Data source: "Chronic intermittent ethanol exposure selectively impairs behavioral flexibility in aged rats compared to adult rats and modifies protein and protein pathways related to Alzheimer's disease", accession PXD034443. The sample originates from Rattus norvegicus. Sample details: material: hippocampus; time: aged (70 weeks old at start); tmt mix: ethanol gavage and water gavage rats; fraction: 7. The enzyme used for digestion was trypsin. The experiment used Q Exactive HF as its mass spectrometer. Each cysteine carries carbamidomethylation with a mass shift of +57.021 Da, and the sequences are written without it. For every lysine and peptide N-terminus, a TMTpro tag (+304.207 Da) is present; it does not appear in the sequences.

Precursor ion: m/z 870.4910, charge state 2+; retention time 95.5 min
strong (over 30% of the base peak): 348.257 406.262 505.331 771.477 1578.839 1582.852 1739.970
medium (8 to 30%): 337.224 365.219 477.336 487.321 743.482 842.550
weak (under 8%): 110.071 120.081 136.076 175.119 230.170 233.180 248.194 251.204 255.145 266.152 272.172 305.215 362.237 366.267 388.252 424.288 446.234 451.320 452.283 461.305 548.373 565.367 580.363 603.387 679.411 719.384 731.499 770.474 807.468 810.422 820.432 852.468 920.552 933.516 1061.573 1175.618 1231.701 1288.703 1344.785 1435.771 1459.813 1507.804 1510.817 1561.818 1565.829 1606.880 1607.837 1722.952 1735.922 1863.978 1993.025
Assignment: FLNQLTSVFNPR
Match probability: 90%
Mods: only the fixed ones; Cleavages seen: 8 of 11; Neutral mass: 1738.967 Da; Peptide ends: one end was not made by the enzyme; Order taken from the database: S7-N10
Peaks accounted for: 120.08 [immonium F] | 175.12 [y(1)] | 255.15 [y(2)-NH3] | 272.17 [y(2)] | 305.22 [whole tag] | 424.29 [a(1)] | 452.28 [b(1)] | 565.37 [b(2)] | 679.41 [b(3)] | 719.38 [y(6)] | 807.47 [b(4)] | 820.43 [y(7)] | 920.55 [b(5)] | 933.52 [y(8)] | 1061.57 [y(9)] | 1175.62 [y(10)] | 1288.70 [y(11)] | 1739.97 [prec]